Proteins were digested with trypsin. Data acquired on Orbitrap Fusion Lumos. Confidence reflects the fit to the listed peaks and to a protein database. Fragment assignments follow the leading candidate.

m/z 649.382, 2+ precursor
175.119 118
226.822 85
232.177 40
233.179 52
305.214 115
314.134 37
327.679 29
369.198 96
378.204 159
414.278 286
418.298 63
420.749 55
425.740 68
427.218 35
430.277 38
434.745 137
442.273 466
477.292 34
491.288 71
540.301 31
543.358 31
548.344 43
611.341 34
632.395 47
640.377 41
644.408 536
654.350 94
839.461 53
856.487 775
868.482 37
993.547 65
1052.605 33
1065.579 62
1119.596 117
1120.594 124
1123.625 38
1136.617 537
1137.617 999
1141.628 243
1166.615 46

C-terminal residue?
Arginine [R].

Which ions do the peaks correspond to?
175.119 y1 +R, 430.277 y4 +LAA, 543.358 y5 +L, 644.408 y6 +T, 856.487 y8 +PD, 442.273 b1 +[TMTpro]-H, 654.350 b3 +PD, 378.204 b4^2+ +T, 868.482 b5 +L, 434.745 b5^2+, 491.288 b6^2+ +L, 1052.605 b7 +A, 839.461 y8-NH3, 369.198 b4-H2O^2+, 425.740 b5-H2O^2+, 414.278 a1, 640.377 p-H2O^2+, 314.134 internal PDT, 427.218 internal PDTL, 540.301 internal PDTLL, 611.341 internal PDTLLA, 305.214 intact tag

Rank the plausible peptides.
{"[TMTpro]-HPDTLLAAR": "99%"}

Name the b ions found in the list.
b1, b3, b4, b5, b6 and b7.

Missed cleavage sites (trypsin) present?
Count: 0.

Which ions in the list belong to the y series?
y1, y4, y5, y6 and y8.